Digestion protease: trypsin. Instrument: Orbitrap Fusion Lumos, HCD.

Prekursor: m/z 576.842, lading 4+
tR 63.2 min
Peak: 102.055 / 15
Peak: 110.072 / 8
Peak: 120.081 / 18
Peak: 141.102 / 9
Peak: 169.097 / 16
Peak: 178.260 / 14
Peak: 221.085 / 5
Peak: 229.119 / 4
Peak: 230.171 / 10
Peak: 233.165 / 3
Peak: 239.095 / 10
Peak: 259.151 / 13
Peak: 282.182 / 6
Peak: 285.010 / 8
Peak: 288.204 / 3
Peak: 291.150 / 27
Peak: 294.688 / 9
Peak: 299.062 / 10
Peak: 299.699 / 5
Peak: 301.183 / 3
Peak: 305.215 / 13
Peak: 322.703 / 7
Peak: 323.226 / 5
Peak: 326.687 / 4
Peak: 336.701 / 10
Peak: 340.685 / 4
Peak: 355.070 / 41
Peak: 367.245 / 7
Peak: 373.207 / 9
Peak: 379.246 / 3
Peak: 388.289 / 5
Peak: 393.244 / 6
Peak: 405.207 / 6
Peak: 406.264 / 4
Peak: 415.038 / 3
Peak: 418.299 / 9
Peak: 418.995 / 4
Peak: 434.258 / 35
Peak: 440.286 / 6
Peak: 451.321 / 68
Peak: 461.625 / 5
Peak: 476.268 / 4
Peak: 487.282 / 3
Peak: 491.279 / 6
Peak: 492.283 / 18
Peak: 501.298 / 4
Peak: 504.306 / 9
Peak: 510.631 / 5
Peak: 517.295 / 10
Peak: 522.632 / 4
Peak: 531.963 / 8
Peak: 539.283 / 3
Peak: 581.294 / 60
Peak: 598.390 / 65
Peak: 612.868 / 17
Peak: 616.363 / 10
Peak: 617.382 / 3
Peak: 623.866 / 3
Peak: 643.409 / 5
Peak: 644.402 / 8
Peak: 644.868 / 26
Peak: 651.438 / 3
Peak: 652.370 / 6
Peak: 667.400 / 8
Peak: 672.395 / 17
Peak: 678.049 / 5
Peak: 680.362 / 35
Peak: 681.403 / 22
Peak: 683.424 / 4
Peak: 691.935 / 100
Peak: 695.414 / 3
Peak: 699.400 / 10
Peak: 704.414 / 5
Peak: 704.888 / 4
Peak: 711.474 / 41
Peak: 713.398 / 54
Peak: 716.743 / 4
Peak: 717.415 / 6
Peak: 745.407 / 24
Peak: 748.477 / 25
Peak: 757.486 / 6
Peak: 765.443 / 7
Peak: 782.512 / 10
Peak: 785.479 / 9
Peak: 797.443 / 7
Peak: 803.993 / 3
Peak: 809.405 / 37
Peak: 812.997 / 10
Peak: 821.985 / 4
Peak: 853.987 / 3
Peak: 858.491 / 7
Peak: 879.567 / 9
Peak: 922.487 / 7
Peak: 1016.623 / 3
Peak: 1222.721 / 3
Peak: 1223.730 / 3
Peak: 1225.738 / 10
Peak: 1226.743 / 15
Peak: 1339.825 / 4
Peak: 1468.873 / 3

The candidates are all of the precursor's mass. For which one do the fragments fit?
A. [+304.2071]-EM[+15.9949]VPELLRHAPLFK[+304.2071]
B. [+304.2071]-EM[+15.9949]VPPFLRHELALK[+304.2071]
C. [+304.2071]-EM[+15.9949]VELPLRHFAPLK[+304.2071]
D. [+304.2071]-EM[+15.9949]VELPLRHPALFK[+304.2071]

The answer is D.

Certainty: very strong, 99%
Fragment matches:
102.055  imm E
110.072  imm H
120.081  imm F
141.102  internal-PA-CO
169.097  internal-PA
229.119  internal-VE
282.182  internal-PAL
299.699  y(2) 2+
305.215  intact tag
367.245  internal-PLR
406.264  a(1)
434.258  b(1)
440.286  y(5) 2+
451.321  y(1)
461.625  y(9) 3+
504.306  internal-PLRH
517.295  b(2)-CH4SO
531.963  b(11) 3+
581.294  b(2)
598.390  y(2)
616.363  b(3)-CH4SO
643.409  y(8) 2+
644.868  b(8) 2+
652.370  a(3)
672.395  internal-PLRHPA
680.362  b(3)
683.424  y(9)-NH3 2+
691.935  y(9) 2+
704.888  b(9)-NH3 2+
711.474  y(3)
713.398  b(9) 2+
745.407  b(4)-CH4SO
748.477  y(10) 2+
782.512  y(4)
797.443  b(11) 2+
803.993  y(11)-H2O 2+
809.405  b(4)
812.997  y(11) 2+
853.987  b(12) 2+
858.491  b(5)-CH4SO
879.567  y(5)
922.487  b(5)
1016.623  y(6)